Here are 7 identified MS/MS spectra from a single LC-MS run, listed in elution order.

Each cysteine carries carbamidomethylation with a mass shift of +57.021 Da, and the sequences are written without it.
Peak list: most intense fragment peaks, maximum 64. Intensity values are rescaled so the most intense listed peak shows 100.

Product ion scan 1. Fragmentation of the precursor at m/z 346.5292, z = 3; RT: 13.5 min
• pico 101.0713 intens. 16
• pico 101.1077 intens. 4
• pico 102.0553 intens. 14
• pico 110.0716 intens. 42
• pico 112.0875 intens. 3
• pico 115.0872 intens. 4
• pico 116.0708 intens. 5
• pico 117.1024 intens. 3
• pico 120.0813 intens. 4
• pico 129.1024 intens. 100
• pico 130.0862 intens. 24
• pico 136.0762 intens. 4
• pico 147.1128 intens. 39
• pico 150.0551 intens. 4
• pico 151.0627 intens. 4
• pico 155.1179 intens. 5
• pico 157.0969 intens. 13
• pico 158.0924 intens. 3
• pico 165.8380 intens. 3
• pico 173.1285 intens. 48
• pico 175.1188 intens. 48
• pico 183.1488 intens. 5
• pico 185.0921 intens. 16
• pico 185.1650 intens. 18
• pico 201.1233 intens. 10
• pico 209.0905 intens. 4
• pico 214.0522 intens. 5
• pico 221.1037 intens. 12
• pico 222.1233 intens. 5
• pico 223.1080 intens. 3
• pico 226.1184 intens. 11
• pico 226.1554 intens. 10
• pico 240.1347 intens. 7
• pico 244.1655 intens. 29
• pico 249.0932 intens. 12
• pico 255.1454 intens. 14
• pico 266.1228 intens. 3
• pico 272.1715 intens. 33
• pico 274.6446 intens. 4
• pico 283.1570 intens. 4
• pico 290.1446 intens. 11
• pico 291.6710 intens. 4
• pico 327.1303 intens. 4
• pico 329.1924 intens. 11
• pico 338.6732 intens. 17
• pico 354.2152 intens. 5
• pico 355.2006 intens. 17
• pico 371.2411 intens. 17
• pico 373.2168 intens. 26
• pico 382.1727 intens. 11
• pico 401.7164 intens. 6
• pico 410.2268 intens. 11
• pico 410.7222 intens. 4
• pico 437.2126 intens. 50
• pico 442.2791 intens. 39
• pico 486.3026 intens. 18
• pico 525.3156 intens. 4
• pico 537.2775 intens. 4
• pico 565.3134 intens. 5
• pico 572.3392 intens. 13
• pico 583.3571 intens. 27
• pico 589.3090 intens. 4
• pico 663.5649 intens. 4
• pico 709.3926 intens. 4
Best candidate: TVQHTVQPK
Est. probability: 0.99
Peak identities:
- y(1) +K, 147.11
- y(2) +P, 244.17
- y(5) +TVQ, 572.34
- y(6) +H, 709.39
- y(6) 2+, 355.20
- b(2) +TV, 201.12
- y(1)-H2O, 129.10
- y(1)-NH3, 130.09
- y(2)-H2O, 226.16
- y(3)-H2O, 354.22
- y(7)-H2O 2+, 410.23
- y(7)-NH3 2+, 410.72
- a(2), 173.13
- imm Q, 101.07
- imm K, 101.11
- imm H, 110.07

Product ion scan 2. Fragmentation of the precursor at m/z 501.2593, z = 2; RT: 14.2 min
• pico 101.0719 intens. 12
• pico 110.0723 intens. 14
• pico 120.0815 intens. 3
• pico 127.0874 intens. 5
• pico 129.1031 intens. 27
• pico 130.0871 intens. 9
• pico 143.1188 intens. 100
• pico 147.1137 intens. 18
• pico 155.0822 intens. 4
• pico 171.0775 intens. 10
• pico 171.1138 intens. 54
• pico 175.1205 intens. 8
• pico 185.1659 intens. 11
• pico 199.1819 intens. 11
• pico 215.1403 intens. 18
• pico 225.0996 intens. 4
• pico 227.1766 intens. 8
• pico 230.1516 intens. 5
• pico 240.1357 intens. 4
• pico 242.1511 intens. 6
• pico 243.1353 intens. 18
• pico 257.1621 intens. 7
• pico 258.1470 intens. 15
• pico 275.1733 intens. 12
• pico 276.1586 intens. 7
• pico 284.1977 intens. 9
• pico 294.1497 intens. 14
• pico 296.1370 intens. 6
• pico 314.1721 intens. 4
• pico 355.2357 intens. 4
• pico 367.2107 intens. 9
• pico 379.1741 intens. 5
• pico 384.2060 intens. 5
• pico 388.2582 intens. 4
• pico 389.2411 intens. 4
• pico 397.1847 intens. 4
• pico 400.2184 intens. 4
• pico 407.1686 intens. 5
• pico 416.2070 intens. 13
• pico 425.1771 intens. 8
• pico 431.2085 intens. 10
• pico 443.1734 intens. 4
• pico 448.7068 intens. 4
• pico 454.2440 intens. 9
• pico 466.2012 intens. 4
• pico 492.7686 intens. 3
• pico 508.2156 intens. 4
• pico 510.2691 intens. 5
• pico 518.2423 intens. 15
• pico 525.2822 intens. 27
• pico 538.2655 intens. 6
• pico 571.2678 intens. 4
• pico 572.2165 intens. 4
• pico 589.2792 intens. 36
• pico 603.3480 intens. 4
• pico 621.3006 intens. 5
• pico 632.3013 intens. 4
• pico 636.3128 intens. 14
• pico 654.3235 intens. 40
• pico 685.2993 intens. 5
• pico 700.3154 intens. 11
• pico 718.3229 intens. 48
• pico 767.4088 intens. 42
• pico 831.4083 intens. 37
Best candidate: AVIEASHM[Oxidation]K
Est. probability: 0.99
Peak identities:
- y(1) +K, 147.11
- y(2) +M[Oxidation], 294.15
- y(3) +H, 431.21
- y(4) +S, 518.24
- y(5) +A, 589.28
- y(6) +E, 718.32
- y(7) +I, 831.41
- y(7) 2+, 416.21
- b(2) +AV, 171.11
- b(3) +I, 284.20
- y(1)-H2O, 129.10
- y(1)-NH3, 130.09
- y(2)-CH4SO, 230.15
- y(3)-CH4SO, 367.21
- y(4)-CH4SO, 454.24
- y(5)-CH4SO, 525.28
- y(5)-H2O, 571.27
- y(6)-CH4SO, 654.32
- y(6)-H2O, 700.32
- y(7)-CH4SO, 767.41
- y(7)-CH4SO 2+, 384.21
- a(2), 143.12
- IE-CO internal, 215.14
- SH internal, 225.10
- IE internal, 243.14
- ASH internal, 296.14
- IEA internal, 314.17
- EASH internal, 425.18
- ASHM[Oxidation] internal, 443.17
- imm H, 110.07

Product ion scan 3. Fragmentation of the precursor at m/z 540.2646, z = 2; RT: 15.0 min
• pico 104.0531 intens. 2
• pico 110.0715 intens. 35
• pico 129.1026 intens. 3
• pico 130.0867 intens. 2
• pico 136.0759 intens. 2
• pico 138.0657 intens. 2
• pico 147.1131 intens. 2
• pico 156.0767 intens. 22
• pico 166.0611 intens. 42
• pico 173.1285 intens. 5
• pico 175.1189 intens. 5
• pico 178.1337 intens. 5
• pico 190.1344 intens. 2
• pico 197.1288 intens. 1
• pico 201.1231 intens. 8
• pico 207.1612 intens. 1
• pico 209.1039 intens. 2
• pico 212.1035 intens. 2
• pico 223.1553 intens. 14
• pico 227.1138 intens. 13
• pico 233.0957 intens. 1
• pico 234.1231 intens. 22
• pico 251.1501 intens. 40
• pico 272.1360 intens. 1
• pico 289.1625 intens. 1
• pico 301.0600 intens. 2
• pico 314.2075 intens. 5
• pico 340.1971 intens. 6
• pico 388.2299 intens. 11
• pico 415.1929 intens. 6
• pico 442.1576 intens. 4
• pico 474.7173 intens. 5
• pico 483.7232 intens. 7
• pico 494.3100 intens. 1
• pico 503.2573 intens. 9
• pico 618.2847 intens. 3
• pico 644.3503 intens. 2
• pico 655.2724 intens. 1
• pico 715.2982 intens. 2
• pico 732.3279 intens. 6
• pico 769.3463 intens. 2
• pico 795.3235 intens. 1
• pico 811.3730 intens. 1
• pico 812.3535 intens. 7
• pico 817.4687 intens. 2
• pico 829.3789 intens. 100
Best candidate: IHPNDDVNR
Est. probability: 0.99
Peak identities:
- y(1) +R, 175.12
- y(2) +N, 289.16
- y(3) +V, 388.23
- y(4) +D, 503.26
- y(5) +D, 618.28
- y(6) +N, 732.33
- y(7) +P, 829.38
- y(7) 2+, 415.19
- y(8) 2+ +H, 483.72
- b(2) +IH, 251.15
- y(2)-NH3, 272.14
- y(6)-NH3, 715.30
- y(7)-H2O, 811.37
- y(7)-NH3, 812.35
- y(8)-H2O 2+, 474.72
- a(2), 223.16
- PN internal, 212.10
- PNDD internal, 442.16
- PNDDVN internal, 655.27
- imm H, 110.07

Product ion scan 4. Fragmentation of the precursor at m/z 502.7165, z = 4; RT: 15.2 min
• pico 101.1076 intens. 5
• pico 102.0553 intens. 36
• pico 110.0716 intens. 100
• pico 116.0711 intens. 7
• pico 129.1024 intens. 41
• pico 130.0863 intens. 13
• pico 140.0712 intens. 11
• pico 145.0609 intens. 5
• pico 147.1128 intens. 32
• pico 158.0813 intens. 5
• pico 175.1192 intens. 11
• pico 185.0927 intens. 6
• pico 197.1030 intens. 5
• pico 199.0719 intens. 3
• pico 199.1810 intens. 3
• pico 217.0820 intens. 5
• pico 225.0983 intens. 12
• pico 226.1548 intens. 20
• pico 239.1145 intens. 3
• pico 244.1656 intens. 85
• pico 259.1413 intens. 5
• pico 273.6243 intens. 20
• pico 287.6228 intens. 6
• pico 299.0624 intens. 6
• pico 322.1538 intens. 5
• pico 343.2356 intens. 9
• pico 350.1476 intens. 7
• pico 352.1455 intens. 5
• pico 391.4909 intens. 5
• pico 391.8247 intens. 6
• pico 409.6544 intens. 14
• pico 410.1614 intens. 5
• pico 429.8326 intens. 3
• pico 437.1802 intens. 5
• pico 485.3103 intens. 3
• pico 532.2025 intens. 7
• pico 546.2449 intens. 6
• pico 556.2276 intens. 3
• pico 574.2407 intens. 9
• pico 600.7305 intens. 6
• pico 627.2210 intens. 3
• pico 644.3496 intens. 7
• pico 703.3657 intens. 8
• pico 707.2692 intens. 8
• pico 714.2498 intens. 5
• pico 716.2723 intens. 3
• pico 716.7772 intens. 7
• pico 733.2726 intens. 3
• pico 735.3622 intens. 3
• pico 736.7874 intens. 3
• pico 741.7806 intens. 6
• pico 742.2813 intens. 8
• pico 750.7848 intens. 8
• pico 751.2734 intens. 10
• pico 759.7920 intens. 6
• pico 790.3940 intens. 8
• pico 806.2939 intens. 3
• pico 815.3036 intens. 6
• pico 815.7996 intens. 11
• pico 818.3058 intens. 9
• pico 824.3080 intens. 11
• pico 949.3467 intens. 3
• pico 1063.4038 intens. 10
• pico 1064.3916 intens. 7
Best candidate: ETHSHEDMNHSGSSEVPK
Est. probability: 0.90
Peak identities:
- y(1) +K, 147.11
- y(2) +P, 244.17
- y(3) +V, 343.24
- y(7), 703.37
- y(8) +S, 790.39
- y(1)-H2O, 129.10
- y(1)-NH3, 130.09
- y(2)-H2O, 226.15
- b(3)-H2O, 350.15
- b(4)-H2O, 437.18
- b(5)-H2O, 574.24
- b(5)-H2O 2+, 287.62
- b(6)-H2O 2+, 352.15
- b(7)-H2O, 818.31
- b(7)-H2O 2+, 409.65
- b(8)-H2O, 949.35
- b(9)-H2O 2+, 532.20
- b(10)-H2O 2+, 600.73
- b(13)-H2O 2+, 716.27
- b(14)-H2O 2+, 759.79
- b(15)-H2O 2+, 824.31
- a(1), 102.06
- SG internal, 145.06
- HS-CO internal, 197.10
- SE-H2O internal, 199.07
- SE internal, 217.08
- HS internal, 225.10
- TH internal, 239.11
- imm K, 101.11
- imm H, 110.07

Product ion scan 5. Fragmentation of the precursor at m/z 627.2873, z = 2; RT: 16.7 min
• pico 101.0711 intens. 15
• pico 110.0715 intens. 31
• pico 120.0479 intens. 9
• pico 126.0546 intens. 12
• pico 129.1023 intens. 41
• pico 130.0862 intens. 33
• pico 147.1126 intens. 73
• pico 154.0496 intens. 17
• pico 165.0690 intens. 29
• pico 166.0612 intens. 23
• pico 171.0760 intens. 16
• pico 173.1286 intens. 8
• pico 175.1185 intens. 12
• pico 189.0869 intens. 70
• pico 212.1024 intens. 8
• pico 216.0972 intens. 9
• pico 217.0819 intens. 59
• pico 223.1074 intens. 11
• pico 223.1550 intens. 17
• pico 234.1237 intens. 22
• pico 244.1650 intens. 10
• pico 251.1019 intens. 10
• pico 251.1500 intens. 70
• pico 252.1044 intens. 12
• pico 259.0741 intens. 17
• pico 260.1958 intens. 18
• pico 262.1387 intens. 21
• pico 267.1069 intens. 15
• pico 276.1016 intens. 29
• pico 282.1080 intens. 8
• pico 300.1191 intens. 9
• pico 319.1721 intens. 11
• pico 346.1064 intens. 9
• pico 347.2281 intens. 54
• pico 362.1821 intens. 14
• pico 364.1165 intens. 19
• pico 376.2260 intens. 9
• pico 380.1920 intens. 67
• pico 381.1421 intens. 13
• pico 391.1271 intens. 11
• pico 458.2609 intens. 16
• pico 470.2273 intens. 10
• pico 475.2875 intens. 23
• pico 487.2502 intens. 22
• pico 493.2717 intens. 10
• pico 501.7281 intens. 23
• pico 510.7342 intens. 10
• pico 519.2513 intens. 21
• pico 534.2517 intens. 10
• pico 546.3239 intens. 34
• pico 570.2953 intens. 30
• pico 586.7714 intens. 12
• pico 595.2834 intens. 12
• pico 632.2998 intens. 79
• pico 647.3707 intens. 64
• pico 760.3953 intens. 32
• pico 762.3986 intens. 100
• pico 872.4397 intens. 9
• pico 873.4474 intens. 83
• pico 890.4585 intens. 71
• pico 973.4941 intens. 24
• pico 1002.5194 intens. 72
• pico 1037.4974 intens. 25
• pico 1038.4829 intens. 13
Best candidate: SEM[Oxidation]QDTAQSIK
Est. probability: 0.99
Peak identities:
- y(1) +K, 147.11
- y(2) +I, 260.20
- y(3) +S, 347.23
- y(4) +Q, 475.29
- y(5) +A, 546.32
- y(6) +T, 647.37
- y(7) +D, 762.40
- y(8) +Q, 890.46
- y(9) +M[Oxidation], 1037.50
- y(9) 2+, 519.25
- b(2) +SE, 217.08
- b(3) +M[Oxidation], 364.12
- y(1)-H2O, 129.10
- y(1)-NH3, 130.09
- y(4)-NH3, 458.26
- y(8)-H2O, 872.44
- y(9)-CH4SO, 973.49
- y(9)-CH4SO 2+, 487.25
- y(9)-NH3 2+, 510.73
- b(3)-CH4SO, 300.12
- b(3)-H2O, 346.11
- a(2), 189.09
- p-CH4SO 2+, 595.28
- QS internal, 216.10
- M[Oxidation]Q internal, 276.10
- M[Oxidation]QD internal, 391.13
- imm Q, 101.07
Probably mixed in: LHELKPSEGSR, 2+, precursor 626.83. Ions: y(1) 175.12, b(2) 251.15, y(3) 319.17, b(3) 380.19, y(6) 632.30, y(7) 760.40, y(9) 1002.52

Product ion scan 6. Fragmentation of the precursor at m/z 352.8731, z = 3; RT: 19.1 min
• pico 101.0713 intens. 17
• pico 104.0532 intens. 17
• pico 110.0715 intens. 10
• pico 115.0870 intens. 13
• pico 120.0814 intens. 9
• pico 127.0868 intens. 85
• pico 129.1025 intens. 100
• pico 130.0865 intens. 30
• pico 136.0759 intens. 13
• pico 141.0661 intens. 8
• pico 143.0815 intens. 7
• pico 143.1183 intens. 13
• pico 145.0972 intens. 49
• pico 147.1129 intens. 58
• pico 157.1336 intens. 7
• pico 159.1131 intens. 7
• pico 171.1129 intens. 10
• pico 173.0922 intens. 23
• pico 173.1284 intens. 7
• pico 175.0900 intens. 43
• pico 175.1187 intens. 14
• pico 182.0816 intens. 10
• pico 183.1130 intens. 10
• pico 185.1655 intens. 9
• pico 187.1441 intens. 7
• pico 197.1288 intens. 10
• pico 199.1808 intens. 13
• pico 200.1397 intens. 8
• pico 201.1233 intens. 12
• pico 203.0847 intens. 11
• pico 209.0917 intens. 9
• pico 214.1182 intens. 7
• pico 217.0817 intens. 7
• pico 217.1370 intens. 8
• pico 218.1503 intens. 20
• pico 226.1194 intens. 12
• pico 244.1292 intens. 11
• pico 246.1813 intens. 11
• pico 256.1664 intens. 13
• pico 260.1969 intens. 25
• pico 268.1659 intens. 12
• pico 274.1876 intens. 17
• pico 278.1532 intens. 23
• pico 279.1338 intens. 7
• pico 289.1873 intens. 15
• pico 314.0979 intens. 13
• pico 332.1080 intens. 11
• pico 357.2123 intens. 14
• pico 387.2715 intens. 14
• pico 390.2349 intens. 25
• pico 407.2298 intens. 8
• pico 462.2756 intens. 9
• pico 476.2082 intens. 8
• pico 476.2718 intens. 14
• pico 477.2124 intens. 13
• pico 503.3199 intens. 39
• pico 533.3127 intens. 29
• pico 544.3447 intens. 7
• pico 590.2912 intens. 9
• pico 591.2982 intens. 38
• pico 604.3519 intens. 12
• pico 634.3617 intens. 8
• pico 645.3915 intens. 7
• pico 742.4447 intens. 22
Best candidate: ADKPTGLQVK
Est. probability: 0.90
Peak identities:
- y(1) +K, 147.11
- y(2) +V, 246.18
- y(5) +GLQ, 544.34
- y(6) +T, 645.39
- y(7) +P, 742.44
- y(1)-H2O, 129.10
- y(1)-NH3, 130.09
- y(3)-NH3, 357.21
- imm Q, 101.07

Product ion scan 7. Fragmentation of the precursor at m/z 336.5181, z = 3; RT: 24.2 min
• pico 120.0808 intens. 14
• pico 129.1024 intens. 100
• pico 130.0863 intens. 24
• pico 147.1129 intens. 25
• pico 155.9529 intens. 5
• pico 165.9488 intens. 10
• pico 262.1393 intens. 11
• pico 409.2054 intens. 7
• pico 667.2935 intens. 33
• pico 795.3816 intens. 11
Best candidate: VLKEEFDK
Est. probability: 0.98
Peak identities:
- y(1) +K, 147.11
- y(2) +D, 262.14
- y(3) +F, 409.21
- y(5) +EE, 667.29
- y(6) +K, 795.38
- y(1)-H2O, 129.10
- y(1)-NH3, 130.09
- imm F, 120.08

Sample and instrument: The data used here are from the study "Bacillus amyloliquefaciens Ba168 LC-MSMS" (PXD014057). Source organism: Bacillus amyloliquefaciens. Shotgun proteomic profiling of the secreted proteins of the biocontrol strain Bacillus amyloliquefaciens Ba168 to identify antimicrobial proteins active against apple blue mold (Penicillium expansum). A single culture supernatant protein sample was analysed; no comparative groups. Culture supernatant proteins precipitated with ammonium sulfate, FASP digestion with trypsin, C18 desalting; nanoLC-MS/MS on C18 (60 min gradient) with Q Exactive, positive mode, data-dependent top10 HCD. Protein cleavage by trypsin. Source instrument: Q Exactive.